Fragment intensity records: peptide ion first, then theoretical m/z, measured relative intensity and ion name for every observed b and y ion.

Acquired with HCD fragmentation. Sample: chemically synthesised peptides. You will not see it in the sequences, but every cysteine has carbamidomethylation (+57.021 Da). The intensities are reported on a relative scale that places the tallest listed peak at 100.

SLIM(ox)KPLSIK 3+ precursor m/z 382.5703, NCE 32
147.113  47% "y1+"
201.123  30% "b2+"
260.197  10% "y2+"
279.186  5% "y5++"
314.207  2% "b3+"
343.234  3% "y6++"
347.229  26% "y3+"
416.752  30% "y7++"
460.313  8% "y4+"
461.243  1% "b4+"
473.294  20% "y8++"
557.366  100% "y5+"
589.338  3% "b5+"
685.461  49% "y6+"
799.475  2% "b7+"
832.496  13% "y7+"

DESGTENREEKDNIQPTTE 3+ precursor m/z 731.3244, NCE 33
148.060  68% "y1+"
245.077  95% "b2+"
249.108  100% "y2+"
332.109  13% "b3+"
350.156  11% "y3+"
389.130  3% "b4+"
447.209  86% "y4+"
490.178  3% "b5+"
575.267  4% "y5+"
619.221  2% "b6+"
652.304  2% "y11++"
695.789  11% "b12++"
752.811  13% "b13++"
809.353  10% "b14++"
851.898  3% "y14++"
873.382  15% "b15++"
889.365  4% "b8+"
930.932  2% "y16++"
972.432  4% "b17++"
974.448  10% "y17++"
1018.407  6% "b9+"
1147.450  15% "b10+"
1275.545  3% "b11+"
1390.572  4% "b12+"

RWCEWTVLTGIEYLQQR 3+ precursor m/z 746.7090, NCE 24
175.119  13% "y1+"
303.178  27% "y2+"
431.236  60% "y3+"
460.198  7% "b6++"
475.259  7% "y7++"
509.732  20% "b7++"
544.320  40% "y4+"
554.293  13% "y9++"
566.274  27% "b8++"
610.835  13% "y10++"
616.798  40% "b9++"
645.308  13% "b10++"
701.850  20% "b11++"
707.383  80% "y5+"
766.372  20% "b12++"
818.340  7% "b5+"
836.426  100% "y6+"
919.388  27% "b6+"
949.510  27% "y7+"
1006.532  80% "y8+"
1018.456  67% "b7+"
1107.579  53% "y9+"
1131.540  33% "b8+"
1220.663  13% "y10+"
1232.588  13% "b9+"
1289.609  27% "b10+"

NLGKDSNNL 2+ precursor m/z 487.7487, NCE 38
132.102  65% "y1+"
228.134  100% "b2+"
246.145  25% "y2+"
285.156  22% "b3+"
528.278  32% "b5+"
615.310  37% "b6+"
690.342  9% "y6+"
729.353  46% "b7+"
747.363  89% "y7+"
843.396  14% "b8+"

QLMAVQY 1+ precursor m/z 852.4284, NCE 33
182.081  9% "y1+"
242.150  86% "b2+"
310.140  26% "y2+"
373.190  100% "b3+"
409.208  8% "y3+"
444.228  83% "b4+"
543.296  22% "b5+"
671.354  6% "b6+"

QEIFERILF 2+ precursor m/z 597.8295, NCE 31
166.086  26% "y1+"
258.108  27% "b2+"
279.170  11% "y2+"
371.193  9% "b3+"
515.290  8% "b8++"
548.355  17% "y4+"
677.398  37% "y5+"
803.405  5% "b6+"
824.466  100% "y6+"
916.489  6% "b7+"
937.551  81% "y7+"
1066.593  11% "y8+"

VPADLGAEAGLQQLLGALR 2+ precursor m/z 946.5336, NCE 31
175.119  21% "y1+"
197.128  12% "b2+"
268.166  8% "b3+"
359.240  5% "y3+"
383.193  44% "b4+"
416.262  21% "y4+"
496.277  12% "b5+"
529.346  11% "y5+"
624.335  6% "b7+"
642.430  9% "y6+"
770.488  15% "y7+"
824.415  6% "b9+"
896.999  16% "y18++"
898.547  22% "y8+"
1011.631  11% "y9+"
1068.652  61% "y10+"
1139.690  68% "y11+"
1268.732  44% "y12+"
1339.769  30% "y13+"
1396.791  100% "y14+"
1509.875  30% "y15+"
1695.939  19% "y17+"
1792.992  6% "y18+"

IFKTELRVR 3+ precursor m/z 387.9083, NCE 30
175.119  10% "y1+"
261.160  2% "b2+"
272.190  12% "y4++"
274.187  2% "y2+"
336.711  1% "y5++"
387.235  21% "y6++"
451.283  74% "y7++"
524.817  100% "y8++"
543.373  3% "y4+"
672.415  2% "y5+"
773.463  5% "y6+"